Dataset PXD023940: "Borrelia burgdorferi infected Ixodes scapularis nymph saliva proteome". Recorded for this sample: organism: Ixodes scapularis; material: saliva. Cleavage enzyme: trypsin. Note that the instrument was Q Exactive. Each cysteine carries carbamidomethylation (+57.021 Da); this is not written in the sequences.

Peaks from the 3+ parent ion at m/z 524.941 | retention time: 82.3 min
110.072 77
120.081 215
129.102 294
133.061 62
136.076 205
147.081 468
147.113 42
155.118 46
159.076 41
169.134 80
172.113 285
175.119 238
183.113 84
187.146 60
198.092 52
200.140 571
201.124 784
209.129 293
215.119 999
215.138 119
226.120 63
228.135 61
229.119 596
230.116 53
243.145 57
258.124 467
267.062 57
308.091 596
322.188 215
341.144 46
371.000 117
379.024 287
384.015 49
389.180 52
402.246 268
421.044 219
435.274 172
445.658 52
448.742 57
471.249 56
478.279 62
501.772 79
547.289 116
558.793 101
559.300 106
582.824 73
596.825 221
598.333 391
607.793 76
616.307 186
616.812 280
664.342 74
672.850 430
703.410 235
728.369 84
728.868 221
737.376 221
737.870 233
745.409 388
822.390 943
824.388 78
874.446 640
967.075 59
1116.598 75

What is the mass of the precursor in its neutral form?
Evaluating 3 × (m/z − 1.00728) gives 1571.801 Da.

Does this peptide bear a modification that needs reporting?
Negative.

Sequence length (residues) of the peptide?
Its length is 12 residues.

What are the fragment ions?
201.124: a(2) | 874.446: y(6) | 229.119: b(2) | 672.850: y(10)(2+) | 598.333: y(4) | 745.409: y(5) | 616.812: y(9)(2+) iso1 | 175.119: y(1) | 737.376: y(11)(2+) | 728.868: y(11)-17(2+) | 120.081: immonium F | 322.188: y(2) | 136.076: immonium Y | 616.307: y(9)(2+) | 435.274: y(3) | 559.300: y(8)(2+) iso1 | 558.793: y(8)(2+) | 728.369: y(5)-17 | 501.772: y(7)(2+) | 607.793: y(9)-17(2+) | 1116.598: y(8) | 664.342: y(10)-17(2+)

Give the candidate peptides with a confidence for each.
VEIDNKEFYIFR
Match probability: 99%

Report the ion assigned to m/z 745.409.
mz=745.409; ion=y(5); description=the last 5 residues (FYIFR), charge 1+

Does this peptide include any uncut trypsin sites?
The missed-cleavage count is 1, with no cut after K6.

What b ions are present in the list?
b2.

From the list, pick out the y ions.
y1, y2, y3, y4, y5, y6, y7, y8, y9, y10 and y11.